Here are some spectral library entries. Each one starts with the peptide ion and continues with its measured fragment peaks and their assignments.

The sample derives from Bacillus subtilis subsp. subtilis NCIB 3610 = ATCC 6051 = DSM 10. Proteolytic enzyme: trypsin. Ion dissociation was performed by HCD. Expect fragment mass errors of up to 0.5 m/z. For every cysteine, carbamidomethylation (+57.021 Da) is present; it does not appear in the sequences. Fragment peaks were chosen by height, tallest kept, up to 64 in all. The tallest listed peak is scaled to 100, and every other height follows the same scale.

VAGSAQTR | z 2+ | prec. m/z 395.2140
209.12	4	?
221.17	3	?
223.16	3	?
226.13	3	?
238.09	3	?
240.09	4	?
241.06	9	?
249.08	4	?
252.13	4	?
253.09	3	?
256.11	4	?
258.14	3	?
259.04	8	y2-NH3
262.09	5	?
266.94	2	?
272.74	3	?
276.10	5	y2
278.84	3	?
284.00	4	?
287.04	4	?
291.33	3	?
301.30	4	?
310.15	3	?
329.26	4	?
331.25	5	?
336.93	5	?
338.84	3	?
349.10	8	?
352.24	4	?
365.95	4	?
367.05	3	?
369.07	4	?
377.29	12	?
378.26	5	?
380.24	3	?
384.00	2	?
385.20	5	?
386.45	9	parent-H2O 2+
387.28	3	?
404.10	7	y3
418.22	5	?
473.04	4	?
474.13	3	?
475.12	12	y4
513.21	5	?
514.18	5	?
523.31	3	?
532.31	5	?
562.16	9	y5
563.20	3	y5 isotope
601.30	7	?
602.23	5	?
603.16	3	?
614.20	3	?
619.21	100	y6
620.18	22	y6 isotope
624.14	3	?
632.17	3	?
633.18	10	?
642.17	5	?
643.25	4	?
672.28	3	y7-H2O
690.24	60	y7
691.23	12	y7 isotope
Posterior probability: 98%

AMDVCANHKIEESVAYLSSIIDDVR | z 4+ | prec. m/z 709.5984
201.02	9	?
227.15	17	?
228.09	8	?
249.09	6	?
270.25	7	?
274.14	66	y2
275.12	6	?
284.11	9	?
318.17	17	b3
346.15	6	?
355.13	7	?
369.15	8	?
389.19	22	y3
417.16	6	b4
504.33	43	y4
512.23	9	?
596.22	13	?
617.18	100	y5
618.29	29	y5 isotope
672.17	7	?
679.16	10	?
681.23	7	?
691.34	6	?
700.75	13	?
719.33	8	y13 2+
730.31	25	y6
731.45	8	y6 isotope
734.26	8	?
769.10	11	?
778.89	15	?
783.73	6	?
792.97	15	b14 2+
794.26	8	?
800.18	8	?
814.78	10	?
817.35	26	y7
818.39	10	y7 isotope
819.43	20	b15-H2O 2+
825.40	9	?
828.63	69	b15 2+
851.31	6	?
860.52	9	?
868.42	10	?
869.55	6	?
886.46	8	y8-H2O
887.38	7	?
896.05	10	y16-H2O 2+
899.01	7	?
900.96	14	b16-H2O 2+
901.67	6	?
904.44	35	y8
905.40	15	y8 isotope
907.44	8	?
910.16	48	b16 2+
931.21	6	?
932.30	7	?
966.47	11	b17 2+
1001.40	6	?
1022.41	9	?
1035.36	7	?
1036.12	9	?
1044.67	9	b19-H2O 2+
1045.59	8	?
1192.59	15	?
Posterior probability: 99%

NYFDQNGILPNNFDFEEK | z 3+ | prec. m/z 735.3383
212.09	13	?
225.12	12	?
226.16	9	?
242.16	73	?
243.11	10	?
250.18	17	a2
276.22	8	y2
278.15	8	b2
294.20	14	?
326.15	9	?
339.21	8	?
351.21	23	?
355.17	13	?
375.34	8	?
423.81	11	?
491.23	8	?
495.76	8	?
519.19	17	?
521.57	8	?
550.21	11	?
552.27	24	y4
561.91	13	?
570.55	54	y9 2+
581.20	10	?
586.11	10	?
622.71	8	?
634.39	9	?
651.52	26	?
667.17	9	y5
690.81	14	?
698.94	9	?
707.99	10	?
721.31	13	?
727.61	37	?
749.38	37	?
750.36	11	?
765.11	40	?
811.67	14	?
814.49	17	y6
818.87	8	?
822.28	10	b7-NH3
839.22	11	b7
840.28	9	?
843.15	100	?
858.34	64	?
862.43	10	?
878.69	61	?
928.42	10	y7
934.15	9	?
942.77	29	?
962.46	12	?
970.86	52	?
971.60	55	?
1027.35	16	?
1028.08	17	?
1042.47	13	y8
1043.53	10	y8 isotope
1063.70	8	?
1103.61	35	?
1104.77	19	?
1111.76	15	?
1139.47	35	y9
1140.49	52	?
1141.58	8	?
Posterior probability: 99%

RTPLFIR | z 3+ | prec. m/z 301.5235
213.13	3	?
214.15	32	?
215.12	4	?
218.25	2	?
228.15	1	?
229.12	1	?
230.13	18	a2
231.13	2	?
233.20	22	?
234.20	3	?
240.18	10	b2-H2O
241.16	5	?
253.10	1	?
258.18	100	b2
259.09	14	?
261.09	6	?
271.19	10	y2-NH3
272.22	1	?
288.19	36	y2
289.18	4	?
294.16	1	?
305.14	2	?
311.20	5	?
355.22	3	b3
356.17	1	?
396.25	3	?
400.12	5	?
401.24	2	?
418.23	6	y3-NH3
419.21	1	y3-NH3 isotope
422.25	2	?
423.24	1	?
424.26	2	?
435.18	73	y3
436.13	19	y3 isotope
440.29	21	?
441.26	6	?
468.16	14	b4
469.17	4	b4 isotope
548.20	6	y4
549.22	2	y4 isotope
Posterior probability: 90%